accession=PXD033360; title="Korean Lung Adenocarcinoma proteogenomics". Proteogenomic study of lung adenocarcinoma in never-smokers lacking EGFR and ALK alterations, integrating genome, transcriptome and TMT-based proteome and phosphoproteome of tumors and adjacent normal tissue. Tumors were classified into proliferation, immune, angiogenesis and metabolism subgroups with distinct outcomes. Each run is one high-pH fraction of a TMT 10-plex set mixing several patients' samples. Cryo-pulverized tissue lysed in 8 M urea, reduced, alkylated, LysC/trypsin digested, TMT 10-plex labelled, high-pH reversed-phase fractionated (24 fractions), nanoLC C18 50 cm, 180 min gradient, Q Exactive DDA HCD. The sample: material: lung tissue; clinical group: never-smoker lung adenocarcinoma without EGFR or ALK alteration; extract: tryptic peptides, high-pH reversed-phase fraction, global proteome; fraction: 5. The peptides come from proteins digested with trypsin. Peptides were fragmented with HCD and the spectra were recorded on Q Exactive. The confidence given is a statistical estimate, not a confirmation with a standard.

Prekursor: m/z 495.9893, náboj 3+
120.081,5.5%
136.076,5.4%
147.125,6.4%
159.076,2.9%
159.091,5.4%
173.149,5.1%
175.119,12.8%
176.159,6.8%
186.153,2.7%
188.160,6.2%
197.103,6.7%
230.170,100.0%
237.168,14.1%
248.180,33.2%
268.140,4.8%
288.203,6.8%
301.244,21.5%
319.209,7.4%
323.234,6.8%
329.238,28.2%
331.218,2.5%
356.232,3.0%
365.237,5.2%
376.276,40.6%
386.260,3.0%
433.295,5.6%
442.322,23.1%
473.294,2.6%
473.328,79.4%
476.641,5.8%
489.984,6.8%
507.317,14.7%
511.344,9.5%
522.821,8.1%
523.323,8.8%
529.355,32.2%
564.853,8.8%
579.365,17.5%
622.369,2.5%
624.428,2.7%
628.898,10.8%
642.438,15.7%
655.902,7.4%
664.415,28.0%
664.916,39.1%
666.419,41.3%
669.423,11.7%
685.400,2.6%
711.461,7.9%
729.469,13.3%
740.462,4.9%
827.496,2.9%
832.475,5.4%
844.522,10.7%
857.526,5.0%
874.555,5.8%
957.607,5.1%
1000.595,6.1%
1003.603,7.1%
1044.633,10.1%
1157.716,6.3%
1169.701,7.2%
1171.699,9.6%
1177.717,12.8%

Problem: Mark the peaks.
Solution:
m/z 376.276: y1
m/z 473.328: y2
m/z 237.168: y2^2
m/z 844.522: y6
m/z 957.607: y7
m/z 1044.633: y8
m/z 522.821: y8^2
m/z 1157.716: y9
m/z 579.365: y9^2
m/z 329.238: b1
m/z 442.322: b2
m/z 529.355: b3
m/z 642.438: b4
m/z 729.469: b5
m/z 857.526: b7
m/z 507.317: b8^2
m/z 669.423: y4-17
m/z 740.462: y5-17
m/z 827.496: y6-17
m/z 511.344: b3-18
m/z 624.428: b4-18
m/z 711.461: b5-18
m/z 301.244: a1
m/z 489.984: prec-18^3
m/z 159.076: int. SA
m/z 230.170: cleaved tag
m/z 523.323: y8^2 13C

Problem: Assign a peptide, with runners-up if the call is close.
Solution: (tmt)-VLSLSAGRPK(tmt)
Match confidence: 99%
Not ruled out: none found

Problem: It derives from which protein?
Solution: Major vault protein (MVP, Q14764), residues 497 to 506.

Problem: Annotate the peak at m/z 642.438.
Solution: The peak at m/z 642.438 comes from b4, that is, the first 4 residues (VLSL), charge 1+.

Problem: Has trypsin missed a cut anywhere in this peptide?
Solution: None present.

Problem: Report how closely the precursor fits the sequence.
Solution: Compared with the calculated m/z (495.9888), the error amounts to +1.1 ppm.